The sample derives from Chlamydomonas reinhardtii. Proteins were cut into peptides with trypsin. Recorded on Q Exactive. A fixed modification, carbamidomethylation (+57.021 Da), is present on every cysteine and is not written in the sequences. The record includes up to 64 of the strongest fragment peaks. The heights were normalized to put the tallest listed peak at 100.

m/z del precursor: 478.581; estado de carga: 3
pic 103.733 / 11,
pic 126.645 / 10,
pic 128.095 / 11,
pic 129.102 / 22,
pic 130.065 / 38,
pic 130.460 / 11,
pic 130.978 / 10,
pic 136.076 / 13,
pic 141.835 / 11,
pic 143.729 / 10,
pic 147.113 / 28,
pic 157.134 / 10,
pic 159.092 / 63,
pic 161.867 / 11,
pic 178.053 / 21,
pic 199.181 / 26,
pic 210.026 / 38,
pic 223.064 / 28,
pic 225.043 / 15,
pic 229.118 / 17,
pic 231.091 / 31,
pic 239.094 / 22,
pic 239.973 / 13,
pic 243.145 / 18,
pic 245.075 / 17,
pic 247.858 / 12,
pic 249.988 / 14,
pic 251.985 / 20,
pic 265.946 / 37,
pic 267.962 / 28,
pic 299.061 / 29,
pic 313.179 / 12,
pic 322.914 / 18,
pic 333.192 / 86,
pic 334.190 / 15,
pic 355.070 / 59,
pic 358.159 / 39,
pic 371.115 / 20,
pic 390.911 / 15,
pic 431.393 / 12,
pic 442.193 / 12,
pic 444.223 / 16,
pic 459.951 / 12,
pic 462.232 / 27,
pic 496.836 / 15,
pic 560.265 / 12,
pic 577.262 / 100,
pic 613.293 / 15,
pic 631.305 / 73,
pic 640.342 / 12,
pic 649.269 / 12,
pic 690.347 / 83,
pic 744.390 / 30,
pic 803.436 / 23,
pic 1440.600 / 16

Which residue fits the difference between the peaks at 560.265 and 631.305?
The residue matching the gap of 71.040 is alanine (A), residue mass 71.037.

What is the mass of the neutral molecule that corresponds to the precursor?
Taking the proton mass 1.00728 off the m/z and then multiplying by 3 gives 1432.721 Da.

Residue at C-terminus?
Residue: lysine (K).

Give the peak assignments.
y(1) at 147.113, y(2) at 333.192, y(3) at 462.232, y(4) at 577.262, y(5) at 690.347, y(6) at 803.436, b(2) at 243.145, b(5) at 560.265, b(6) at 631.305, b(7) at 744.390, y(1)-H2O at 129.102, y(3)-H2O at 444.223, b(4)-NH3 at 442.193, b(6)-H2O at 613.293, int. LD at 229.118, int. DE at 245.075, int. LDE at 358.159, imm. W at 159.092

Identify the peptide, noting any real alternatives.
1. NKESTALLDEWK, probability 99%

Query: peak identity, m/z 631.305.
Ion b(6) is the peak at m/z 631.305: the first 6 residues (NKESTA), charge 1+.

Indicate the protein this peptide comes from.
ATP syntase-associated protein ASA1 (Asa1, Q85KI7), residues 41 to 52; the same sequence is also encoded elsewhere (other genes: 1).